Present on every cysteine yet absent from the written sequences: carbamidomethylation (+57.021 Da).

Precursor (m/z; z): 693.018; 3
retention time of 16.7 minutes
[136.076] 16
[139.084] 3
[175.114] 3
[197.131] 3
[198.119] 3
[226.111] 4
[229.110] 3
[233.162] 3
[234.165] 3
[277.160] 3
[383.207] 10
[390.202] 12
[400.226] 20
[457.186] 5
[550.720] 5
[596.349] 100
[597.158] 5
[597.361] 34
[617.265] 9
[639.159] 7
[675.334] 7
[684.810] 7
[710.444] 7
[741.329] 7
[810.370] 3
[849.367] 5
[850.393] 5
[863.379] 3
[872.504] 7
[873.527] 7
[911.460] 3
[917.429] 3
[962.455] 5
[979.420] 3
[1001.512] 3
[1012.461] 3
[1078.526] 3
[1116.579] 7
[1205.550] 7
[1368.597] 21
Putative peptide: IFELMDNVDQYIPVPQR
Posterior probability: 90%
Other candidates: none in contention
Mods: none | Share of listed intensity explained: 54% | Precursor neutral mass: 2076.032 Da
Identified fragments: Imm-Y 136.076; a2 233.162; y3-NH3 383.207; b3 390.202; y3 400.226; y5 596.349; y7 872.504; b8 962.455; b10 1205.550; b11 1368.597

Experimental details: The study looks for phosphoproteins that act downstream of SnRK2 protein kinases in abscisic acid (ABA) signalling in the moss Physcomitrella patens. Phosphoproteomes of a SnRK2 quadruple knockout mutant were measured by label-free LC-MS/MS, presumably alongside wild type. The sample: organism: Physcomitrella patens. The protease here was trypsin. Acquisition was done on TripleTOF 5600.